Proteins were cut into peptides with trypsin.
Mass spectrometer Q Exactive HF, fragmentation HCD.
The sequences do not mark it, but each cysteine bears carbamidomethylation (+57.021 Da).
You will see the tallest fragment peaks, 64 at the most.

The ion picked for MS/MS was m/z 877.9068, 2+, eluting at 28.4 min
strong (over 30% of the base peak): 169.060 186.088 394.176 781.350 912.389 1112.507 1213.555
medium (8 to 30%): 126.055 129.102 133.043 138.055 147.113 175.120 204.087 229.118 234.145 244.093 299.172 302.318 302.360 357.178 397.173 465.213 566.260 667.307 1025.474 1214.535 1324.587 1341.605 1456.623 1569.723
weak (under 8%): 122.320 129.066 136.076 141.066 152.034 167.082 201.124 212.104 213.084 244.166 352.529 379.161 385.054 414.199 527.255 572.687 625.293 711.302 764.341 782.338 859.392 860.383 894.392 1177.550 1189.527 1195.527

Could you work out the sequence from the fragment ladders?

The precursor is at m/z 877.9068, its charge is 2+, and its neutral mass is 1753.799 Da.

y series, reading in from the C-terminus, initial value water plus a proton (19.018):
y1 147.113: +128.095 = K
y2 234.145: +87.032 = S
y3 394.176: +160.031 = C(+57.02)
y4 465.213: +71.037 = A
y5 566.260: +101.047 = T
y6 667.307: +101.047 = T
y7 781.350: +114.043 = N
y8 912.389: +131.039 = M
y9 1025.474: +113.085 = L/I
y10 1112.507: +87.033 = S
y11 1213.555: +101.048 = T
y12 1341.605: +128.050 = Q
y14 1569.723: +228.118 = maybe D + L/I, or E + V; order not shown
Subtract the last y ion from the whole peptide (MH+): 185.08 = maybe A + N, or G + Q; order not shown

Series: b; read from: N-terminus; start: a proton (1.007):
b2 186.088: +185.081 = maybe A + N, or G + Q; order not shown
b3 299.172: +113.084 = L/I
b4 414.199: +115.027 = D

That gives {185.081}LDQTSLMNTTACSK; these steps do not settle the rest. Read L as L or I.

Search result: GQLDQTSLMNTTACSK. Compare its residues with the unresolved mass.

Gap 185.081 -> GQ (185.080)
Its calculated mass is 1753.797 Da, and the precursor gives 1753.799.

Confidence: near certain, 99%
Labelled peaks: b2 = 186.09 | y10 = 1112.51 | y8 = 912.39 | y11 = 1213.56 | y3 = 394.18 | y7 = 781.35 | b2-NH3 = 169.06 | y9 = 1025.47 | y4 = 465.21 | y5 = 566.26 | b3 = 299.17 | y6 = 667.31 | y2 = 234.15 | internal-QLD = 357.18 | y1-H2O = 129.10 | y12-NH3 = 1324.59 | y12 = 1341.61 | y1 = 147.11 | b4-NH3 = 397.17 | internal-LD = 229.12 | y14 = 1569.72 | immonium C(cam) = 133.04 | internal-DQ = 244.09 | b6-H2O = 625.29 | b4 = 414.20 | internal-SL = 201.12